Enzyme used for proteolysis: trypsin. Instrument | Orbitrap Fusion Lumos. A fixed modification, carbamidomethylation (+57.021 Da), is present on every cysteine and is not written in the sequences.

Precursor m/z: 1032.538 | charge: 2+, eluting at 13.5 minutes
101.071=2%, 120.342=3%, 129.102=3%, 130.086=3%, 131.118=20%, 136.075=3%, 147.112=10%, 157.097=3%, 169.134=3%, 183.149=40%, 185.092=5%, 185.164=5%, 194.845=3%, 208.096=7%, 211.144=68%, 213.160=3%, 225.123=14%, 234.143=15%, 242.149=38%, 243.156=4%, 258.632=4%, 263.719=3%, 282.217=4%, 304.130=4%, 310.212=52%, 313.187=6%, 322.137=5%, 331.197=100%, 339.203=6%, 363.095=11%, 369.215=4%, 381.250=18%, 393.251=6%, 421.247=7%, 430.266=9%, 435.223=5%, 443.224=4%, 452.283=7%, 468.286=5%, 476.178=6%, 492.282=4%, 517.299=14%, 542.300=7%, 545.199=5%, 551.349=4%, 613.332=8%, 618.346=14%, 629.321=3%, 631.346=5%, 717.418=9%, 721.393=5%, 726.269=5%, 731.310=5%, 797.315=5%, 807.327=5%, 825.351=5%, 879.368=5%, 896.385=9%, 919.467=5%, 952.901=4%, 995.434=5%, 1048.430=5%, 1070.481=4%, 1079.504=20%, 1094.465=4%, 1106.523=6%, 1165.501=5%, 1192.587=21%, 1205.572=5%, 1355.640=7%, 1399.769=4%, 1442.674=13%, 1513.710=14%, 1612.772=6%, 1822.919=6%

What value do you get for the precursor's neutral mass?
Computed: 2063.061 Da. Method: (m/z − 1.00728) × 2.

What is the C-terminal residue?
Lysine, i.e. K.

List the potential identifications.
#1 LQPLVASYLCSDVTSVPSK (0.99)

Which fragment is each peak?
101.071 (Q immonium), 129.102 (y1-H2O), 130.086 (y1-NH3), 136.075 (Y immonium), 147.112 (y1), 157.097 (internal PS-CO), 183.149 (internal PL-CO), 185.092 (internal PS), 185.164 (internal LV-CO), 211.144 (internal PL), 213.160 (internal LV), 225.123 (b2-NH3), 234.143 (y2), 242.149 (b2), 304.130 (internal ASY-H2O), 310.212 (internal PLV), 313.187 (y3-H2O), 322.137 (internal ASY), 331.197 (y3), 339.203 (b3), 363.095 (internal CSD), 381.250 (internal PLVA), 430.266 (y4), 435.223 (internal ASYL), 452.283 (b4), 476.178 (internal LCSD), 517.299 (y5), 551.349 (b5), 618.346 (y6), 631.346 (internal PLVASY), 717.418 (y7), 919.467 (y9), 1079.504 (y10), 1192.587 (y11), 1355.640 (y12), 1442.674 (y13), 1513.710 (y14), 1612.772 (y15), 1822.919 (y17)

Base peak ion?
m/z 331.197: y3, the last 3 residues (PSK), charge 1+.

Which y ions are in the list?
y1, y2, y3, y4, y5, y6, y7, y9, y10, y11, y12, y13, y14, y15 and y17.

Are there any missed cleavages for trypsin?
No missed cleavages.